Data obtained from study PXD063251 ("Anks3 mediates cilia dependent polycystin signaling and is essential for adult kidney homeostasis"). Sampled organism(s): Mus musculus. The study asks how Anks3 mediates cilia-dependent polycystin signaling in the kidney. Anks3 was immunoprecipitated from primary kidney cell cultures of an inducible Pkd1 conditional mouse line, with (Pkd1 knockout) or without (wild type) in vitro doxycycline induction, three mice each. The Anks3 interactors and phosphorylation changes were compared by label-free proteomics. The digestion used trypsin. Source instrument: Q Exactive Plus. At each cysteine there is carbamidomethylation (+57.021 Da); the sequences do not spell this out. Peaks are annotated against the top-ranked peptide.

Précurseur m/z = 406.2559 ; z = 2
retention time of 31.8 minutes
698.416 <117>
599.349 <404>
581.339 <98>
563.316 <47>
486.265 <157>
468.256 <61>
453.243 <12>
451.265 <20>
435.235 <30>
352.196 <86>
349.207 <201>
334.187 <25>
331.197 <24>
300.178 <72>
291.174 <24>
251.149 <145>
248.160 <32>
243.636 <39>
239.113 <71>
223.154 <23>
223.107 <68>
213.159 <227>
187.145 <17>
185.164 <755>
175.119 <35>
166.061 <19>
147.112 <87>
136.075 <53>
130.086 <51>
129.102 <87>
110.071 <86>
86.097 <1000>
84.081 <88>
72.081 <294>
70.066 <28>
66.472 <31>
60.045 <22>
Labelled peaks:
mz,ion
147.11,y1
248.16,y2
349.21,y3
486.27,y4
243.64,y4++
599.35,y5
300.18,y5++
698.42,y6
213.16,b2
129.10,y1-H2O
130.09,y1-NH3
331.20,y3-H2O
468.26,y4-H2O
581.34,y5-H2O
291.17,y5-H2O++
185.16,a2
223.15,internal-LH-CO
239.11,internal-HT
251.15,internal-LH
334.19,internal-LHT-H2O
352.20,internal-LHT
451.27,internal-VLHT
453.24,internal-LHTT
72.08,imm(V)
84.08,imm(K-NH3)
86.10,imm(L/I)
110.07,imm(H)
Ranking:
1) LVLHTTK (99%)
Mods: none
Theoretical neutral mass: 810.4963 Da
Mass error: +1.1 ppm
Matched intensity: 92%
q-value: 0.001
From protein: Scinderin (Scin, Q60604)
Organism: Mus musculus
Specificity: one end was not made by the enzyme